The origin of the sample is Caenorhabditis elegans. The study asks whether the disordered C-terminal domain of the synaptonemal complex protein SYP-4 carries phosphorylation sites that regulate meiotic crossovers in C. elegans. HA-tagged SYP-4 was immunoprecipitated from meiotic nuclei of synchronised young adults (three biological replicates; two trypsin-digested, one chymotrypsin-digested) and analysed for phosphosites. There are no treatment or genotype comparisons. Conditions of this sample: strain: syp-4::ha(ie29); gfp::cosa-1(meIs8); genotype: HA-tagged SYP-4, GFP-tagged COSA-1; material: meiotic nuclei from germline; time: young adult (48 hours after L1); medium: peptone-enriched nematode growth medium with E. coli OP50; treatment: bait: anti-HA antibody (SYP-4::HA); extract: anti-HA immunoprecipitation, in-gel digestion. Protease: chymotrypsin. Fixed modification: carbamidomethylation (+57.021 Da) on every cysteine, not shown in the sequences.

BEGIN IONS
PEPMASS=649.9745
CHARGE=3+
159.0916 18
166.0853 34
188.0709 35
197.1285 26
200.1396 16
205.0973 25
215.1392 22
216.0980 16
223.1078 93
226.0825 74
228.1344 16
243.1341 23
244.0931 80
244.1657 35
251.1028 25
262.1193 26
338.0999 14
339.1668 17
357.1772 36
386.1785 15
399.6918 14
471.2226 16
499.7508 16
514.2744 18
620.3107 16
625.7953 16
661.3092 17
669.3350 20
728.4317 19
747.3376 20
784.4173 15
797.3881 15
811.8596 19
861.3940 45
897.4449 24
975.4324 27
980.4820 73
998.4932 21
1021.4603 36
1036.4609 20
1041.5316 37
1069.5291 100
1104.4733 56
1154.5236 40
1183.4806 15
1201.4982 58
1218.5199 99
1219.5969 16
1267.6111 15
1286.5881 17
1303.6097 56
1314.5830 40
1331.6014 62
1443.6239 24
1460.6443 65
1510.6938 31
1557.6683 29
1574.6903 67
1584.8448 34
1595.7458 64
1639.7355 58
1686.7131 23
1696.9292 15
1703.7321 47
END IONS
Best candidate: DRNKM[Oxidation]AENENLENEIL, very strong
Molecular formula: C78H130N24O32S; Monoisotopic mass: 1946.9004 Da; Explained intensity: 45%; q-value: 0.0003; Protein: Nucleolar protein 56 (nol-56, Q21276); Location: 222-237; Species: Caenorhabditis elegans; Observed mass: 1946.902 Da; Residues the ladder does not order: D1-N3, A6-E7
Matched peaks:
- 339.1668: internal ENL-H2O
- 357.1772: internal ENL
- 386.1785: b3
- 471.2226: internal NENL
- 514.2744: b4
- 661.3092: b5
- 797.3881: b7-CH4SO
- 861.3940: b7
- 975.4324: b8
- 1104.4733: b9
- 1154.5236: b10-CH4SO
- 1201.4982: b10-NH3
- 1218.5199: b10
- 1267.6111: b11-CH4SO
- 1303.6097: a11
- 1314.5830: b11-NH3
- 1331.6014: b11
- 1443.6239: b12-NH3
- 1460.6443: b12
- 1510.6938: b13-CH4SO
- 1557.6683: b13-NH3
- 1574.6903: b13
- 1639.7355: b14-CH4SO
- 1686.7131: b14-NH3
- 1703.7321: b14